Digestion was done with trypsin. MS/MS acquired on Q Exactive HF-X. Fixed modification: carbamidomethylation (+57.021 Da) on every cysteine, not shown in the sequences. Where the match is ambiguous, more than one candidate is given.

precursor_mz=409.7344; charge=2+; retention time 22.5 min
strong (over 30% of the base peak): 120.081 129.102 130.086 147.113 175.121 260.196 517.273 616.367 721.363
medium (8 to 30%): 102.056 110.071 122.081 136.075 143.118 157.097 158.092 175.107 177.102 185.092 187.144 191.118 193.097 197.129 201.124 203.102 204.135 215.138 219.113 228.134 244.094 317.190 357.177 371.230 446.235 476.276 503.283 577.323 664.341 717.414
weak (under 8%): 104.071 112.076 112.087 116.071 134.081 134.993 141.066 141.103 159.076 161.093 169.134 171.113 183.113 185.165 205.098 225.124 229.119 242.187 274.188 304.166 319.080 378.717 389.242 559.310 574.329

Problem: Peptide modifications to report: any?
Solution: No, none.

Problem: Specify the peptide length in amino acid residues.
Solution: 7 residues.

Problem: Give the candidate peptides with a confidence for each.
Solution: TTLNELK
Reliability: near certain, 99%

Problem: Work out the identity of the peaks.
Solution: 102.056 = E immonium | 129.102 = y1-H2O | 130.086 = y1-NH3 | 147.113 = y1 | 175.107 = a2 | 185.092 = b2-H2O | 203.102 = b2 | 242.187 = y2-H2O | 260.196 = y2 | 357.177 = internal LNE | 371.230 = y3-H2O | 389.242 = y3 | 503.283 = y4 | 616.367 = y5 | 717.414 = y6

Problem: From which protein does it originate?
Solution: Probable transcription factor At3g04930 (At3g04930, Q9CAV7), residues 444 to 450 (not unique: other genes encoding it, 3).

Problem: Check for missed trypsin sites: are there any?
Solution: No site was missed.